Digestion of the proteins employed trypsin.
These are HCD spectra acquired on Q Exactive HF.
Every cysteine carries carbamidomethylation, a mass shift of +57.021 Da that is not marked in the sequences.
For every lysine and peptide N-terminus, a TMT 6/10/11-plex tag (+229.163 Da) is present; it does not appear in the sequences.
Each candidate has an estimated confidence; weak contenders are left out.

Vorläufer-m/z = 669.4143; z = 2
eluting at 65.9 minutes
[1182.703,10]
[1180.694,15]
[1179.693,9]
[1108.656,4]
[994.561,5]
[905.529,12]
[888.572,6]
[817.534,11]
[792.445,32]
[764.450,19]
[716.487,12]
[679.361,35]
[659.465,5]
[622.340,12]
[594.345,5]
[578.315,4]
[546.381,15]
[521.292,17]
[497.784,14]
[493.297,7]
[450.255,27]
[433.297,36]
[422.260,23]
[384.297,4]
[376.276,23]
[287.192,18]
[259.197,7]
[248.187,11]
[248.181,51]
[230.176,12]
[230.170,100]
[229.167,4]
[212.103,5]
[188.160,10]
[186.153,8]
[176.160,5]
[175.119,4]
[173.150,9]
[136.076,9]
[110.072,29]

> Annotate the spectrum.
y1 = 376.276 | y2 = 433.297 | y3 = 546.381 | y4 = 659.465 | y5 = 716.487 | y6 = 817.534 | y7 = 888.572 | b1 = 287.192 | b2 = 450.255 | b3 = 521.292 | b4 = 622.340 | b5 = 679.361 | b6 = 792.445 | b7 = 905.529 | a1 = 259.197 | a2 = 422.260 | a3 = 493.297 | a4 = 594.345 | a6 = 764.450 | imm(Y) = 136.076 | intact tag = 230.170

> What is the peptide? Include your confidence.
GYATGLIGK
Match confidence: near certain
Next best: n/a